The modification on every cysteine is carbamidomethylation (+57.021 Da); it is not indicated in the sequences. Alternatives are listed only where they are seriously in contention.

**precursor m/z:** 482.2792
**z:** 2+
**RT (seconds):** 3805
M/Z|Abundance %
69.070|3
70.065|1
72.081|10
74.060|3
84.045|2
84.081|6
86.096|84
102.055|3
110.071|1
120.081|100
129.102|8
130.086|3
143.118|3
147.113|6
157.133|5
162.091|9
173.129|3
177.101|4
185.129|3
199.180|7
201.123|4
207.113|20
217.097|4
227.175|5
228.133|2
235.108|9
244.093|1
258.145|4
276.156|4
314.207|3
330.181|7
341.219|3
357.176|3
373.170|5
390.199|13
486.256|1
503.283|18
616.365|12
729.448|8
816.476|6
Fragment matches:
E-H2O immonium 84.045
K-NH3 immonium 84.081
L/I immonium 86.096
E immonium 102.055
F immonium 120.081
y1-H2O 129.102
y1-NH3 130.086
y1 147.113
internal SL-CO 173.129
internal LI-CO 199.180
internal SL 201.123
a2 207.113
b2-H2O 217.097
internal LI 227.175
internal LN 228.133
b2 235.108
internal NE 244.093
y2-H2O 258.145
y2 276.156
internal SLI 314.207
b3-H2O 330.181
internal ILN 341.219
internal LNE 357.176
y3-NH3 373.170
y3 390.199
y4-NH3 486.256
y4 503.283
y5 616.365
y6 729.448
y7 816.476
Possible peptides:
* FSLILNEK	99%
Chemical formula: C45H74N10O13; Matched intensity: 89%; Measured neutral mass: 962.544 Da; Order not fixed by the main ion series: none

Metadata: Recorded for this sample: organism: Helicobacter pylori. Protein digestion was performed with trypsin.